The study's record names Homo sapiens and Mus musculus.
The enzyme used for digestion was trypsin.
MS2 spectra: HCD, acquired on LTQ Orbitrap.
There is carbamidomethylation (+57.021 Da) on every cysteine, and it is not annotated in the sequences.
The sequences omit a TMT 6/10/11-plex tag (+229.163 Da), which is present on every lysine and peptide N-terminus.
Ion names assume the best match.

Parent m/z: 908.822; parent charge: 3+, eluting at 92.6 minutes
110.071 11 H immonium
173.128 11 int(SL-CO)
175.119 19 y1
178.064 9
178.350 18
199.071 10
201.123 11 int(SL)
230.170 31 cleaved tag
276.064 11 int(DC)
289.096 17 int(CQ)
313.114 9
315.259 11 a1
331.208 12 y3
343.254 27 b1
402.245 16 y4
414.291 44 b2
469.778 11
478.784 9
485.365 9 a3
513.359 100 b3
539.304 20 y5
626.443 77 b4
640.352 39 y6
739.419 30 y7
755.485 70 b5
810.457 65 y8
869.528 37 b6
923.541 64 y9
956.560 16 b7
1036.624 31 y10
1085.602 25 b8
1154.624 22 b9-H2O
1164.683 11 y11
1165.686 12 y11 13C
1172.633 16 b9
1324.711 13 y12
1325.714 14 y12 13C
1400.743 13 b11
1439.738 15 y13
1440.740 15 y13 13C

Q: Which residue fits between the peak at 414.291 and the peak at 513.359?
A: The gap equals 99.068 and corresponds to valine (V), which has a residue mass of 99.068.

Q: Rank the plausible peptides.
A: {"IAVIENSESLDCQLLAVTHAGVR": 0.99}

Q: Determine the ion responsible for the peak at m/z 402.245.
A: At m/z 402.245: y4, corresponding to the last 4 residues (AGVR), charge 1+.

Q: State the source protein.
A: Nuclear pore complex protein Nup155 (NUP155, O75694, Homo sapiens), residues 345 to 367.

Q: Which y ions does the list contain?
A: y1, y3, y4, y5, y6, y7, y8, y9, y10, y11, y12 and y13.

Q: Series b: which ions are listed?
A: b1, b2, b3, b4, b5, b6, b7, b8, b9 and b11.